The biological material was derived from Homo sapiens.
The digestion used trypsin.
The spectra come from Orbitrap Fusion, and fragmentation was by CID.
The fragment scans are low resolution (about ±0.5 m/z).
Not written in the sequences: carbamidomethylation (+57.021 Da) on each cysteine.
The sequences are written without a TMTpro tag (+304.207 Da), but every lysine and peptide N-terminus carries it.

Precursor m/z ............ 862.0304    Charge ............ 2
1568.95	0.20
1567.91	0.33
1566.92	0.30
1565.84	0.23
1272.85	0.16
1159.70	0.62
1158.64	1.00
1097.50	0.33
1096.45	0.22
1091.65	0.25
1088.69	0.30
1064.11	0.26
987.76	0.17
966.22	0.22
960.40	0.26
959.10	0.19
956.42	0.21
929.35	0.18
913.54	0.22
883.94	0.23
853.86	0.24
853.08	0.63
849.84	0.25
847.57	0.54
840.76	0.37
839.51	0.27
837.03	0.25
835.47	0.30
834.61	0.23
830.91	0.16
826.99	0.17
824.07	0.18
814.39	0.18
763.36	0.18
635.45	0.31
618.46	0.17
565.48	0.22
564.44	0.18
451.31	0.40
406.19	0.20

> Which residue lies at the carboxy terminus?
Lysine, K.

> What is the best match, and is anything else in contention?
ALETQIQALK (99%)

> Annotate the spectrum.
  451.31 y1
  564.44 y2
  635.45 y3
  847.57 b5
  1088.69 b7
  1272.85 b9
  618.46 b3 or y3-NH3
  853.08 prec-H2O 2+

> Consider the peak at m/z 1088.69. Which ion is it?
Peak at m/z 1088.69, assigned b7: the first 7 residues (ALETQIQ), charge 1+.

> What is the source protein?
Centrosomal protein of 152 kDa (CEP152, O94986), residues 310 to 319.

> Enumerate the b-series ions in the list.
b5, b7 and b9.

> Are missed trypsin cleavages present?
Zero missed sites.